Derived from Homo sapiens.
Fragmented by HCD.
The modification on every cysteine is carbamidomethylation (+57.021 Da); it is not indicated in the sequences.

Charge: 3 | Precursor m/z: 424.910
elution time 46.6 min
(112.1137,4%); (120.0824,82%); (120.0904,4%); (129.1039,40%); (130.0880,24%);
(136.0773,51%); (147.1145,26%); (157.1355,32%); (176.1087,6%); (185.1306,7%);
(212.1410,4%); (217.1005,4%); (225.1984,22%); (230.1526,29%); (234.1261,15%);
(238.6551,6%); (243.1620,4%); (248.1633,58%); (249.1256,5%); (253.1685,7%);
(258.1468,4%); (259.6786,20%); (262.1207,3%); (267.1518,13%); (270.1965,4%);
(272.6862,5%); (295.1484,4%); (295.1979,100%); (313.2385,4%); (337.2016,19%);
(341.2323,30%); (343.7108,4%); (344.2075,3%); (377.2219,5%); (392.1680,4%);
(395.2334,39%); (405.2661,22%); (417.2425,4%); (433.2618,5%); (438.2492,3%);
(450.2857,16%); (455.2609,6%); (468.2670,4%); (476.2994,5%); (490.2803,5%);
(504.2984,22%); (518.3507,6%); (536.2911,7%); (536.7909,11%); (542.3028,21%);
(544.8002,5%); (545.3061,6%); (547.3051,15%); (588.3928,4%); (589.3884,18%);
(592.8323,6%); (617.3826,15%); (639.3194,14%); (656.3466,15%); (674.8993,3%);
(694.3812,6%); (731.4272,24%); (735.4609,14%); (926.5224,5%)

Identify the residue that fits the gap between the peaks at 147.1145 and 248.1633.
The observed gap, 101.0488, agrees with the residue mass of threonine (T), 101.0477.

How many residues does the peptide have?
Peptide length = 10 residues.

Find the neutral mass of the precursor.
Subtract 1.00728 from the m/z and multiply the result by 3: 1271.708 Da.

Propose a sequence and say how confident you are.
#1 ALRYLNFFTK - 99%

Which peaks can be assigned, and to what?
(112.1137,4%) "?"; (120.0824,82%) "immonium F"; (120.0904,4%) "?"; (129.1039,40%) "y(1)-H2O+"; (130.0880,24%) "y(1)-NH3+";
(136.0773,51%) "immonium Y"; (147.1145,26%) "y(1)+"; (157.1355,32%) "a(2)+"; (176.1087,6%) "?"; (185.1306,7%) "b(2)+";
(212.1410,4%) "?"; (217.1005,4%) "?"; (225.1984,22%) "?"; (230.1526,29%) "y(2)-H2O+"; (234.1261,15%) "internal NF-CO";
(238.6551,6%) "?"; (243.1620,4%) "?"; (248.1633,58%) "y(2)+"; (249.1256,5%) "internal FT"; (253.1685,7%) "?";
(258.1468,4%) "?"; (259.6786,20%) "?"; (262.1207,3%) "internal NF"; (267.1518,13%) "internal FF-CO"; (270.1965,4%) "internal LR";
(272.6862,5%) "?"; (295.1484,4%) "internal FF"; (295.1979,100%) "?"; (313.2385,4%) "a(3)+"; (337.2016,19%) "?";
(341.2323,30%) "b(3)+"; (343.7108,4%) "?"; (344.2075,3%) "?"; (377.2219,5%) "y(3)-H2O+"; (392.1680,4%) "?";
(395.2334,39%) "y(3)+"; (405.2661,22%) "?"; (417.2425,4%) "?"; (433.2618,5%) "internal LRY"; (438.2492,3%) "?";
(450.2857,16%) "?"; (455.2609,6%) "?"; (468.2670,4%) "?"; (476.2994,5%) "a(4)+"; (490.2803,5%) "?";
(504.2984,22%) "b(4)+"; (518.3507,6%) "?"; (536.2911,7%) "y(8)-NH3++"; (536.7909,11%) "?"; (542.3028,21%) "y(4)+";
(544.8002,5%) "y(8)++"; (545.3061,6%) "y(8)++ 13C"; (547.3051,15%) "internal RYLN"; (588.3928,4%) "?"; (589.3884,18%) "a(5)+";
(592.8323,6%) "y(9)-NH3++"; (617.3826,15%) "b(5)+"; (639.3194,14%) "y(5)-NH3+"; (656.3466,15%) "y(5)+"; (674.8993,3%) "?";
(694.3812,6%) "?"; (731.4272,24%) "b(6)+"; (735.4609,14%) "?"; (926.5224,5%) "?"